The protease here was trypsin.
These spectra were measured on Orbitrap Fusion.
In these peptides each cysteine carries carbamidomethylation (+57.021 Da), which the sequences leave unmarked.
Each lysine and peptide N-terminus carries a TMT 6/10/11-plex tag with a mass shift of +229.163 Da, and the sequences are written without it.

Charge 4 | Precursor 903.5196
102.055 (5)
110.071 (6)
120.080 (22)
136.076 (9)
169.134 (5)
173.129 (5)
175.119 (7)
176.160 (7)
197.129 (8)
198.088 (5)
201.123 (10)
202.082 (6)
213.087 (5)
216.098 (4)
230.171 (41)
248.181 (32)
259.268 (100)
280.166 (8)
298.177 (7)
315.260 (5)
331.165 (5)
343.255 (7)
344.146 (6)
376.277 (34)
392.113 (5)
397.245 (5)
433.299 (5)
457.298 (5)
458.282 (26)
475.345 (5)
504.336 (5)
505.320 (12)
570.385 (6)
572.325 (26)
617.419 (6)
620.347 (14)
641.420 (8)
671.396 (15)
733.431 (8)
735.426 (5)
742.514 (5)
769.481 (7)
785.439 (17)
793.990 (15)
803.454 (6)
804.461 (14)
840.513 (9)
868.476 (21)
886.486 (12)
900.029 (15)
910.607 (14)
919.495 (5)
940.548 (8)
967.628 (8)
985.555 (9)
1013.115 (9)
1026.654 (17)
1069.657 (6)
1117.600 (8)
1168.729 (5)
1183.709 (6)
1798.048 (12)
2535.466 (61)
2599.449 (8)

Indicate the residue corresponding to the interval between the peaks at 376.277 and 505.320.
The interval measures 129.043 and matches glutamate (E), residue mass 129.043.

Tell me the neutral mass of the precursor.
3610.049 Da = 4 × (m/z − 1.00728).

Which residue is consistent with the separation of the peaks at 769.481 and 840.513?
They sit 71.032 apart, and that matches alanine (A) (residue mass 71.037).

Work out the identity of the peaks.
imm E: 102.06
imm F: 120.08
cleaved tag: 230.17
a1: 315.26
b1: 343.26
y1: 376.28
b2: 457.30
y2: 505.32
b3: 570.39
y3: 620.35
b4: 641.42
y4: 733.43
b5: 769.48
b10^2: 793.99
y5: 804.46
b6: 840.51
b12^2: 900.03
b14^2: 1013.12
b15^2: 1069.66
b17^2: 1183.71

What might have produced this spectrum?
* LNIAQAIFEKPDILLLDEPTNAIDEK (99%)

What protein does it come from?
Uncharacterized ABC transporter ATP-binding protein YybJ (yybJ, P37494), residues 137 to 162.

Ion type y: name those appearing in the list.
y1, y2, y3, y4 and y5.